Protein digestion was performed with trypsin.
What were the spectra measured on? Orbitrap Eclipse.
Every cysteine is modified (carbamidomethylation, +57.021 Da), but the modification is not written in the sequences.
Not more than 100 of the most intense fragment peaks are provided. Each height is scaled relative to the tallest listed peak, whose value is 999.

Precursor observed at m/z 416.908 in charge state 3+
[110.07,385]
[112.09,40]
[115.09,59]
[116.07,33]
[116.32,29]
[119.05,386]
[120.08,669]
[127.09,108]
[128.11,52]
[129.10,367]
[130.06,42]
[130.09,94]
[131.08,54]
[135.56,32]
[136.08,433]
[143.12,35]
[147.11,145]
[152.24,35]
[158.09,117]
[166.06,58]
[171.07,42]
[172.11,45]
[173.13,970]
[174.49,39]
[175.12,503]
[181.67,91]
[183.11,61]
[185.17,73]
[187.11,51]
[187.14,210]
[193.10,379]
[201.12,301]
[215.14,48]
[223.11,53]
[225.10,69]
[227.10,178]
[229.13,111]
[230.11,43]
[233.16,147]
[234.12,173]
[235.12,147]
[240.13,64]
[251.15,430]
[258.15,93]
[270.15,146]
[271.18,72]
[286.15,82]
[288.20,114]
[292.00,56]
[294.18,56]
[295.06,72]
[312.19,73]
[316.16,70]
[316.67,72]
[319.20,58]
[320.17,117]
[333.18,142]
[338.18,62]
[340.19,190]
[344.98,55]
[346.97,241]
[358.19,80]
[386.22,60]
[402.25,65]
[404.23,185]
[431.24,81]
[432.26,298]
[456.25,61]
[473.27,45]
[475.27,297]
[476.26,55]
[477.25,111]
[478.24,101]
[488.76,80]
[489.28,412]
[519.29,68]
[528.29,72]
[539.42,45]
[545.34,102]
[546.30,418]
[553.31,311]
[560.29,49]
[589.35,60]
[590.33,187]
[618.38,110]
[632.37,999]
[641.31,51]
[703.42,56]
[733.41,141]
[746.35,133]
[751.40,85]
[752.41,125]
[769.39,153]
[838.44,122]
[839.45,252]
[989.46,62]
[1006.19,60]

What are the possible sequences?
LHPEILAATQR, probability 99%

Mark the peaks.
imm(H) = 110.07 | imm(R-NH3) = 112.09 | y1-NH3 = 158.09 | y1 = 175.12 | y4-H2O++ = 229.13 | b2 = 251.15 | y2-NH3 = 286.15 | internal PEI = 340.19 | y3-H2O = 386.22 | y3 = 404.23 | y4 = 475.27 | b4 = 477.25 | y5-H2O = 528.29 | y5 = 546.30 | b5 = 590.33 | b6 = 703.42